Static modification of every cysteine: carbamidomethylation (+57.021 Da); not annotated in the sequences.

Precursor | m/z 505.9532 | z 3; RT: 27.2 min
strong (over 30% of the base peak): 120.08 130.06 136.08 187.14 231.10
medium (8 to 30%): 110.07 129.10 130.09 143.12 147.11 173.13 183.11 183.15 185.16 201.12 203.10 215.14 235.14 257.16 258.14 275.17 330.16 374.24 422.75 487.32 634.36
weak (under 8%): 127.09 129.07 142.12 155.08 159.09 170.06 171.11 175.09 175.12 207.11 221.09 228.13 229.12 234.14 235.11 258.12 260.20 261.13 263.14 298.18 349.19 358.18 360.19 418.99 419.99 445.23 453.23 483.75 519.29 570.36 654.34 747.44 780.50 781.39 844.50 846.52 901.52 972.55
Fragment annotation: [(147.11, "y1 +K"), (275.17, "y2 +Q"), (374.24, "y3 +V"), (487.32, "y4 +L"), (634.36, "y5 +M[+15.9949]"), (747.44, "y6 +L"), (844.50, "y7 +P"), (422.75, "y7^2"), (901.52, "y8 +G"), (972.55, "y9 +A"), (215.14, "b2 +TI"), (445.23, "b4 +TE"), (129.10, "y1-H2O"), (130.09, "y1-NH3"), (257.16, "y2-H2O"), (258.14, "y2-NH3"), (570.36, "y5-CH4SO"), (780.50, "y7-CH4SO"), (298.18, "b3-H2O"), (654.34, "b7-H2O"), (187.14, "a2"), (228.13, "internal VAG"), (330.16, "internal TEV"), (358.18, "internal PLM[+15.9949]"), (360.19, "internal M[+15.9949]LV")]
Suggested sequence: TITEVAGPLM[+15.9949]LVQK
Reliability: 99%
Formula: C67H118N16O21S; Error: -0.0 ppm; Bond coverage: 11 of 13; From protein: V-type ATP synthase beta chain (atpB, A3DHP1); Neutral mass: 1514.838 Da; Residues the ladder does not order: T1-I2, T3-E4

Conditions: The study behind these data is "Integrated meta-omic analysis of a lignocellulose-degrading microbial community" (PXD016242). Recorded for this sample: organism: SEM1b microbial consortium (Ruminiclostridium thermocellum, Coprothermobacter proteolyticus, Methanothermobacter thermautotrophicus and others); material: cells from culture; medium: spruce cellulose medium; time: 18 h. Enzymatic digestion was performed using trypsin. The peptide ions were fragmented by HCD; the mass spectrometer was Q Exactive.